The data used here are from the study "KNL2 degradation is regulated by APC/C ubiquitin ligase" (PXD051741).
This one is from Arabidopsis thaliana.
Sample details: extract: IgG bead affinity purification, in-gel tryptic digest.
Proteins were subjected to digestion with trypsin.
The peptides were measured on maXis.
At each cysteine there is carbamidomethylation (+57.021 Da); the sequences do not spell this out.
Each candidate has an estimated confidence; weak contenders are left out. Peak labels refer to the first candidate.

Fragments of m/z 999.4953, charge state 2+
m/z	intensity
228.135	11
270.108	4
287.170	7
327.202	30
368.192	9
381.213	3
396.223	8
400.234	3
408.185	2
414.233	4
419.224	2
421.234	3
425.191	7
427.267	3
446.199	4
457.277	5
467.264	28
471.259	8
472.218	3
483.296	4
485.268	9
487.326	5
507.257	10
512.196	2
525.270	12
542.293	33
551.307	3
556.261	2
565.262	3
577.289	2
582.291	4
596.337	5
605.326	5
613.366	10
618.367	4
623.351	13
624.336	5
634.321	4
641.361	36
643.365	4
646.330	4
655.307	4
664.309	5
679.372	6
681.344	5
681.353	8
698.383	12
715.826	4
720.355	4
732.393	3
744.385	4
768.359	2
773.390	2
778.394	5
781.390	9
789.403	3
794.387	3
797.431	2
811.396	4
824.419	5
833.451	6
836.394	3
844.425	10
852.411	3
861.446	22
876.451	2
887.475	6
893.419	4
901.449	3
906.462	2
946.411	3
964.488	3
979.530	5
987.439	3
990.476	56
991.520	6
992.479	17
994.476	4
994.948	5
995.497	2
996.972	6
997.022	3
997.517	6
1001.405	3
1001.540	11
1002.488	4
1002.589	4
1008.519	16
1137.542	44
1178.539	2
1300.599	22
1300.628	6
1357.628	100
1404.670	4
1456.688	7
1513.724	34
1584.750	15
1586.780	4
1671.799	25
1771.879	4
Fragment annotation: 487.326 y4; 618.367 y5; 778.394 y6; 893.419 y7; 990.476 y8; 1137.542 y9; 1300.599 y10; 1357.628 y11; 1456.688 y12; 1513.724 y13; 1584.750 y14; 1671.799 y15; 836.394 y15++; 228.135 b2; 327.202 b3; 414.233 b4; 485.268 b5; 542.293 b6; 641.361 b7; 698.383 b8; 861.446 b9; 1008.519 b10; 396.223 b4-H2O; 467.264 b5-H2O; 525.270 b6-NH3; 623.351 b7-H2O; 624.336 b7-NH3; 681.353 b8-NH3; 844.425 b9-NH3; 457.277 a5; 613.366 a7; 833.451 a9
ID: NIVSAGVGYFPDCMNLIK
Conf.: 99%
Error: +0.5 ppm | Explained intensity: 67% | Bond coverage: 13 of 17 | Precursor neutral mass: 1996.976 Da | Order not fixed by the main ion series: N1-I2, N15-K18